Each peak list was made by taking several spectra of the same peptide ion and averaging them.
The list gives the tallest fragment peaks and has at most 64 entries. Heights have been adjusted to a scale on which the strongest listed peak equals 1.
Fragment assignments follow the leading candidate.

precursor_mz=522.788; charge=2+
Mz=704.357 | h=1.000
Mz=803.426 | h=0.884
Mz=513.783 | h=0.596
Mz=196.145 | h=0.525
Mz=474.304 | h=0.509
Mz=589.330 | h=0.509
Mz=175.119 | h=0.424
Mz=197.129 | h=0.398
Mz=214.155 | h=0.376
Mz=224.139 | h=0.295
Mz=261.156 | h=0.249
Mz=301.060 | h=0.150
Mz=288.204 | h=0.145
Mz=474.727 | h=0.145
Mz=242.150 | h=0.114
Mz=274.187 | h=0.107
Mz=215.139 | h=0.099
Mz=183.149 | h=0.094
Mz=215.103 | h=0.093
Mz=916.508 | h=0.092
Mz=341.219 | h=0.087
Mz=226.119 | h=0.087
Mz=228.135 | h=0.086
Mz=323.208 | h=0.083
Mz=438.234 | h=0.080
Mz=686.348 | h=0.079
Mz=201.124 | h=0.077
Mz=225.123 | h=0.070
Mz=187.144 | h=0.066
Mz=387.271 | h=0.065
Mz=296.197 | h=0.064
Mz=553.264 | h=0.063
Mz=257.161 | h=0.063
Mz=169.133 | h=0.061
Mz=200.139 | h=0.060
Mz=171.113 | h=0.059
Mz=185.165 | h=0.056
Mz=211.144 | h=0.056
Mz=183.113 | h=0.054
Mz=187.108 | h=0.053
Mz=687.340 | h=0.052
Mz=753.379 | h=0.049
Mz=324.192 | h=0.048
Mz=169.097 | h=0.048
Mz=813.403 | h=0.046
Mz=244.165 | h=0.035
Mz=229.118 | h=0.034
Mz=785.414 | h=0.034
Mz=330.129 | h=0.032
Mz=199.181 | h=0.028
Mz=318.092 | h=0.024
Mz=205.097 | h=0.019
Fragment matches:
175.119  y1 +R
274.187  y2 +V
387.271  y3 +L
474.304  y4 +S
589.330  y5 +D
704.357  y6 +D
803.426  y7 +V
916.508  y8 +L
242.150  b2 +QL
341.219  b3 +V
257.161  y2-NH3
686.348  y6-H2O
785.414  y7-H2O
224.139  b2-H2O
225.123  b2-NH3
323.208  b3-H2O
324.192  b3-NH3
438.234  b4-H2O
553.264  b5-H2O
753.379  b7-H2O
214.155  a2
513.783  p-H2O(2+)
183.113  int. SL-H2O
187.108  int. VD-CO
201.124  int. SL
215.103  int. VD
318.092  int. DDS
330.129  int. VDD
687.340  y6-H2O M+1
Assignment: QLVDDSLVR
ID confidence: 99%
Other contenders: none found
Mods: none
Elemental formula: C44H77N13O16
Share of listed intensity explained: 70%
Bonds covered: 8 of 8
Protein's organism: Escherichia coli
Residues the ladder does not order: none

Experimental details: This one is from Escherichia coli. Fragmentation was carried out by HCD.